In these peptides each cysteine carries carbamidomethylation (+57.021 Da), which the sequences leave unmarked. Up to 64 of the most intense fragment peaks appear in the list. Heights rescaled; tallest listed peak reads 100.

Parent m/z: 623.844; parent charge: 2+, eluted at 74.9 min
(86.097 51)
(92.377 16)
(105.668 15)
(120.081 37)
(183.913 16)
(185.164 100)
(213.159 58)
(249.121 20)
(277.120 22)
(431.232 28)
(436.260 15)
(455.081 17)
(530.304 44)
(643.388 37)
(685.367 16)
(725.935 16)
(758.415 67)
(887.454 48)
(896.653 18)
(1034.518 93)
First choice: VLFEDIVNAAR (prob. 99%)
Modifications: none | Bonds covered: 6 of 10 | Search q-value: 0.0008 | Species: Pseudomonas aeruginosa | Neutral mass: 1245.673 Da | Residues the ladder does not order: V1-L2, N8-R11
Identified fragments: 86.097 [imm(L/I)]; 120.081 [imm(F)]; 185.164 [a2]; 213.159 [b2]; 249.121 [int(FE-CO)]; 277.120 [int(FE)]; 431.232 [y4]; 530.304 [y5]; 643.388 [y6]; 758.415 [y7]; 887.454 [y8]; 1034.518 [y9]

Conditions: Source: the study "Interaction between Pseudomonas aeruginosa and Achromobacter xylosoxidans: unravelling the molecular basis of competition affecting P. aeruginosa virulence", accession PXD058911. Species listed for the study: Pseudomonas aeruginosa and Achromobacter xylosoxidans. For digestion, trypsin was used. MS/MS acquired on Q Exactive HF.